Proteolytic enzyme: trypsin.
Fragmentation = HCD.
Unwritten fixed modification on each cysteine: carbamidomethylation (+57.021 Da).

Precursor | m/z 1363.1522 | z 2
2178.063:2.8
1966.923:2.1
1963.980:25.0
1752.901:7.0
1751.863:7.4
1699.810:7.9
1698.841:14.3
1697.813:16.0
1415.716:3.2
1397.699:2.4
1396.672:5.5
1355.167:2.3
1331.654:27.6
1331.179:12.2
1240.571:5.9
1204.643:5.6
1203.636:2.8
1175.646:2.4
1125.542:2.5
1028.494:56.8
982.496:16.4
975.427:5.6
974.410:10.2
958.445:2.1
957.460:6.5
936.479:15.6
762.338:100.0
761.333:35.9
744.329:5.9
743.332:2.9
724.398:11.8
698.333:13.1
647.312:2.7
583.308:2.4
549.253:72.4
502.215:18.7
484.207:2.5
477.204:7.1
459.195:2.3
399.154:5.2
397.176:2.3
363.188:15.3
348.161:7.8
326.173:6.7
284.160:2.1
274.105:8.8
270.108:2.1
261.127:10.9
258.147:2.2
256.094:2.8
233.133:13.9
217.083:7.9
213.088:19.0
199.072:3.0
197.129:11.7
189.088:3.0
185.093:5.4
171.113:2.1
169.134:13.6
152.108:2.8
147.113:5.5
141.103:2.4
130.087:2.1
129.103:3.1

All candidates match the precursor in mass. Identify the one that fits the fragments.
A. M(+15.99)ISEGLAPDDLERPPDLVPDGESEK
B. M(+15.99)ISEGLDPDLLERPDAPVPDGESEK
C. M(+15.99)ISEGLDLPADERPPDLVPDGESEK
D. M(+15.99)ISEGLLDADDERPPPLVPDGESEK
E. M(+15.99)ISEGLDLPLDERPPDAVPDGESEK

B, sequence M(+15.99)ISEGLDPDLLERPDAPVPDGESEK. Counting the matched b and y ions gives 8 for A, 18 for B, 11 for C, 8 for D and 13 for E.

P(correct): 0.99
Labelled peaks: b7 = 762.338; y5 = 549.253; y10 = 1028.494; y7 = 761.333; y18 = 1963.980; int. DP = 213.088; y18²⁺ = 982.496; b15 = 1697.813; y3 = 363.188; a2 = 233.133; int. PDLLER = 724.398; b2-CH4SO = 197.129; b2 = 261.127; b9 = 974.410; int. SEG = 274.105; int. SE = 217.083; b3 = 348.161; y16 = 1751.863; b4 = 477.204; int. LDP = 326.173; y9 = 957.460; y12 = 1240.571; b7-H2O = 744.329; y13 = 1396.672; y1 = 147.113; int. DP-CO = 185.093; int. PDGE = 399.154; y1-H2O = 129.103; int. SE-CO = 189.088; int. SE-H2O = 199.072; y7-H2O = 743.332; int. SEG-H2O = 256.094; b6 = 647.312; b6-CH4SO = 583.308; b4-H2O = 459.195; y2-H2O = 258.147; b3-CH4SO = 284.160; y1-NH3 = 130.087; int. PDG = 270.108; int. GL = 171.113